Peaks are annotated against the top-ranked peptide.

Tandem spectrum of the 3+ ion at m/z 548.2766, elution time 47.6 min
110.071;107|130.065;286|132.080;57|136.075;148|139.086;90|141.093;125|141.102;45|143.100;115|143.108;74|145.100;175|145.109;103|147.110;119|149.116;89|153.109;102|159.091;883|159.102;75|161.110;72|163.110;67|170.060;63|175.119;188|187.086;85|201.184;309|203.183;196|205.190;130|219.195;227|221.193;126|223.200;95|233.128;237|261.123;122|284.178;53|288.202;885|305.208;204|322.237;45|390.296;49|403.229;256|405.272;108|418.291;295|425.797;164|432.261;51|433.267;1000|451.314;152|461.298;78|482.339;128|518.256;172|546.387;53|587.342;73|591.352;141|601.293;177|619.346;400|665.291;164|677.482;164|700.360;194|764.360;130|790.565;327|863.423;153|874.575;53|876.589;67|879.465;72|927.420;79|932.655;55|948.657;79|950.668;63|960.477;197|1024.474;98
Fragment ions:
  175.119 y1 +R
  288.202 y2 +L
  403.229 y3 +D
  518.256 y4 +N[Deamidated]
  665.291 y5 +M[Oxidation]
  764.360 y6 +V
  927.420 y7 +Y
  1024.474 y8 +P
  433.267 b1 +[iTRAQ8plex]-Q
  619.346 b2 +W
  879.465 b4 +PY
  601.293 y5-CH4SO
  700.360 y6-CH4SO
  863.423 y7-CH4SO
  960.477 y8-CH4SO
  405.272 a1
  591.352 a2
  233.128 int. PY-CO
  261.123 int. PY
  136.075 imm Y
  159.091 imm W
Possible peptides:
* [iTRAQ8plex]-QWPYVM[Oxidation]N[Deamidated]DLR (99%)
Calculated mass: 1641.8128 Da | Bonds covered: 9 of 9 | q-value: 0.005 | Observed mass: 1641.808 Da | Order not fixed by the main ion series: none

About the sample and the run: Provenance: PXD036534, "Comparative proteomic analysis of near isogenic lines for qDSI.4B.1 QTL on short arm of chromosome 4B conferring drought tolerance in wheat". The sample was taken from Triticum aestivum. Cleaved with trypsin. MS instrument: Q Exactive HF.